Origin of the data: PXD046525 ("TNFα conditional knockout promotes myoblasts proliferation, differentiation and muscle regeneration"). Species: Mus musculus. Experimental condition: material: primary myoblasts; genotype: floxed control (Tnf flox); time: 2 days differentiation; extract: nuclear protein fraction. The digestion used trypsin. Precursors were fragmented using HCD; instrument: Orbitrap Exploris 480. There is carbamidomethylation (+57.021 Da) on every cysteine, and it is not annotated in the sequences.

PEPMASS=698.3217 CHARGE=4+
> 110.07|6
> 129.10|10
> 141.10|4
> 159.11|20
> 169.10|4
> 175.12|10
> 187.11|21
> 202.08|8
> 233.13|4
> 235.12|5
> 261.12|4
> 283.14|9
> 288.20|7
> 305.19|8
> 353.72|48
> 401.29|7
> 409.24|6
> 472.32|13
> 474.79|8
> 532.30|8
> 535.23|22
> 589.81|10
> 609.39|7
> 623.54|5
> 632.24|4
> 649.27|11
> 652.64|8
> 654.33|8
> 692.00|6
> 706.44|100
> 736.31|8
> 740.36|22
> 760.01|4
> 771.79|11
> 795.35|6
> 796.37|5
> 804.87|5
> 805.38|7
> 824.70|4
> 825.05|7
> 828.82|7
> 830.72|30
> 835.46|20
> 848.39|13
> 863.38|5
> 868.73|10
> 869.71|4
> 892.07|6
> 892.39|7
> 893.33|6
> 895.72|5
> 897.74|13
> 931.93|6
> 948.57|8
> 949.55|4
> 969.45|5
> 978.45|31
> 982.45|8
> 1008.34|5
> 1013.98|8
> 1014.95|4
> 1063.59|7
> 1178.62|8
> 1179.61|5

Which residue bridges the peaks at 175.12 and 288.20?
A gap of 113.08 fits leucine or isoleucine (L/I), residue mass 113.08.

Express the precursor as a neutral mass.
Result 2789.258 Da; calc: (m/z − 1.00728) × 4.

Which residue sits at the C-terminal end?
It is arginine (R).

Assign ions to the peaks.
175.12 [y1], 288.20 [y2], 401.29 [y3], 472.32 [y4], 609.39 [y5], 305.19 [y5^2+], 706.44 [y6], 353.72 [y6^2+], 948.57 [y8], 474.79 [y8^2+], 1063.59 [y9], 532.30 [y9^2+], 1178.62 [y10], 589.81 [y10^2+], 654.33 [y11^2+], 740.36 [y13^2+], 804.87 [y14^2+], 848.39 [y15^2+], 978.45 [y17^2+], 652.64 [y17^3+], 1013.98 [y18^2+], 830.72 [y22^3+], 868.73 [y23^3+], 897.74 [y24^3+], 187.11 [b2], 409.24 [y7-H2O^2+], 796.37 [y14-NH3^2+], 969.45 [y17-H2O^2+], 169.10 [b2-H2O], 283.14 [b3-H2O], 159.11 [a2], 202.08 [internal SN], 235.12 [internal PH], 535.23 [internal PDNHA], 110.07 [imm H], 805.38 [y14^2+ iso1]

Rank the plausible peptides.
VSNPDNHAPYSEGDEDDLEPHAIIR
Confidence in the match: 99%

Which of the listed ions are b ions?
b2.

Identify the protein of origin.
Mitogen-activated protein kinase kinase kinase kinase 5 (Map4k5, Q8BPM2), residues 294 to 318.

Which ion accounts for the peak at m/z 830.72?
Ion: y22^3+. m/z: 830.72. Corresponds to the last 22 residues (PDNHAPYSEGDEDDLEPHAIIR), charge 3+.